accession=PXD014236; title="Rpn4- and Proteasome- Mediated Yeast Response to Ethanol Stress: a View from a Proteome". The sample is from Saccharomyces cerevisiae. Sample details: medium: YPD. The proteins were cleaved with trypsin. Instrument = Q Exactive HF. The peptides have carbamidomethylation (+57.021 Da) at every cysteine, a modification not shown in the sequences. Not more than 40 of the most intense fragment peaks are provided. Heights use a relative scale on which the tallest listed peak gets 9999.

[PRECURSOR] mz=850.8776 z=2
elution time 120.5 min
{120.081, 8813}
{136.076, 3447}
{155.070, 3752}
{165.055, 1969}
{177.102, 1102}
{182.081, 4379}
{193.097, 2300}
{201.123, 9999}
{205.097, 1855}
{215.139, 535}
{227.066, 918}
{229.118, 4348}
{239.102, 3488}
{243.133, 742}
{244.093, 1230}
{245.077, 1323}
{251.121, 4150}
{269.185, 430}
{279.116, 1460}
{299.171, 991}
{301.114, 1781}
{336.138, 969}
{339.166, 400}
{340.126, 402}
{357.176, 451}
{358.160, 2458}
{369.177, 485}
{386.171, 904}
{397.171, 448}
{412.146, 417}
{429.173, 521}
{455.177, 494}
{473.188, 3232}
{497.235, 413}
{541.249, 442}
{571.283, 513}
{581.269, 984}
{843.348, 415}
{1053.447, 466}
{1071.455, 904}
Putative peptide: DLEDIGAGDQGIMFGY [90%]
PTMs: none | Molecular formula: C74H109N17O27S | Calculated mass: 1699.7400 Da | Backbone bonds with an ion: 7 of 15 | Organism: Saccharomyces cerevisiae | Measured neutral mass: 1699.741 Da | Order not shown by the fragments: D1-L2, I5-G11, I12-M13
What each peak is: a2 = 201.123, F immonium = 120.081, y1 = 182.081, b2 = 229.118, internal MF-CO = 251.121, y2 = 239.102, Y immonium = 136.076, b4 = 473.188, b3 = 358.160, internal FG = 205.097, internal GDQ = 301.114, internal MF = 279.116, internal ED = 245.077, internal DQ = 244.093, internal FG-CO = 177.102, internal QGI = 299.171, internal MFG = 336.138, internal ED-H2O = 227.066, y3 = 386.171, b11 = 1071.455, internal LE = 243.133, internal LE-CO = 215.139, b4-H2O = 455.177, b11-H2O = 1053.447, internal DIGA = 357.176